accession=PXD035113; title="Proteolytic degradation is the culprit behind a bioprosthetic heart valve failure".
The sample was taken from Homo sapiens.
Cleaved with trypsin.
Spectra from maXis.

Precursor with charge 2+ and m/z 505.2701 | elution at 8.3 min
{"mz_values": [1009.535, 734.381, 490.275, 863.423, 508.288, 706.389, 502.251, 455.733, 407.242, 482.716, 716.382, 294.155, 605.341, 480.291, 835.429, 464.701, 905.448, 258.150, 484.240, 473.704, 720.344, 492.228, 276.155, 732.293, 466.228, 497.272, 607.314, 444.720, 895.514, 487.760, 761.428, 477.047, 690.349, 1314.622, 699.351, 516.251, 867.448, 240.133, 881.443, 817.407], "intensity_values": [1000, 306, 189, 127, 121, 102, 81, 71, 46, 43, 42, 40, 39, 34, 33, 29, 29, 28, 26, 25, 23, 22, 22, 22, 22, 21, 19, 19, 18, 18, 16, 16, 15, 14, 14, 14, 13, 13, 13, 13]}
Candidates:
  VH[Carbamidomethyl]LTPEEK (low)
  [Carbamidomethyl]-VHLTPEEK (very low)
The peaks do not settle the modification site.
Annotation (best match):
m/z 276.155: y2
m/z 502.251: y4
m/z 716.382: y6
m/z 455.733: y7²⁺
m/z 294.155: b2
m/z 407.242: b3
m/z 508.288: b4
m/z 605.341: b5
m/z 734.381: b6
m/z 863.423: b7
m/z 484.240: y4-H2O
m/z 699.351: y6-NH3
m/z 490.275: b4-H2O
m/z 480.291: a4
m/z 706.389: a6
m/z 835.429: a7
m/z 1009.535: parent